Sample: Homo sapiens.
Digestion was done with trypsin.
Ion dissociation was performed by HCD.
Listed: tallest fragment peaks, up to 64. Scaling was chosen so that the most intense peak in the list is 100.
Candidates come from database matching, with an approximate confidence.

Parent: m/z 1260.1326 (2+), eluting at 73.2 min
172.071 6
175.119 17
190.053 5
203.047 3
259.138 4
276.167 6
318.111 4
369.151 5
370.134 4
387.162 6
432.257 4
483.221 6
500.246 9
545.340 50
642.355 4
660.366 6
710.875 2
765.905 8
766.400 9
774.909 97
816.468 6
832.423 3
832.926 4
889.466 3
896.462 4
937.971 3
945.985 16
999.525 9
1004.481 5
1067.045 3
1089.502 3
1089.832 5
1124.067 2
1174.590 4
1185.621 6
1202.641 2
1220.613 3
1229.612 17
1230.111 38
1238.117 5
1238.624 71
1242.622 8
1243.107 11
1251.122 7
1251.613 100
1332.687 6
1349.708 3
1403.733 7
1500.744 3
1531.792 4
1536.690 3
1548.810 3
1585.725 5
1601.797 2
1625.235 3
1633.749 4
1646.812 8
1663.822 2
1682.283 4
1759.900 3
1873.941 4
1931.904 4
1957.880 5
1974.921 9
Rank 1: [Carbamyl]-QTNLENLDQAFSVAERDLGVTR
ID confidence: firm
Mods: carbamylation on the N-terminus | Molecular formula: C105H171N33O39 | Theoretical neutral mass: 2518.2412 Da | Error: +3.8 ppm | Explained intensity: 68% | Backbone bonds with an ion: 16 of 21 | Source protein: Plectin (PLEC, Q15149) | Protein positions: 350-371 | Precursor neutral mass: 2518.251 Da
Annotation:
- 175.119: y(1)
- 276.167: y(2)
- 432.257: y(4)
- 545.340: y(5)
- 660.366: y(6)
- 816.468: y(7)
- 1202.641: y(11)
- 1349.708: y(12)
- 710.875: y(13)++
- 1548.810: y(14)
- 774.909: y(14)++
- 1663.822: y(15)
- 832.423: y(15)++
- 945.985: y(17)++
- 1067.045: y(19)++
- 1124.067: y(20)++
- 1174.590: y(21)++
- 172.071: b(1)
- 387.162: b(3)
- 500.246: b(4)
- 1974.921: b(17)
- 259.138: y(2)-NH3
- 642.355: y(6)-H2O
- 999.525: y(9)-NH3
- 1185.621: y(11)-NH3
- 1332.687: y(12)-NH3
- 1403.733: y(13)-NH3
- 1531.792: y(14)-NH3
- 765.905: y(14)-H2O++
- 766.400: y(14)-NH3++
- 1646.812: y(15)-NH3
- 1759.900: y(16)-NH3
- 1873.941: y(17)-NH3
- 369.151: b(3)-H2O
- 370.134: b(3)-NH3
- 483.221: b(4)-NH3
- 1957.880: b(17)-NH3
- 1251.122: parent-H2O++
- 1251.613: parent-NH3++
- 832.926: y(15)++ isotope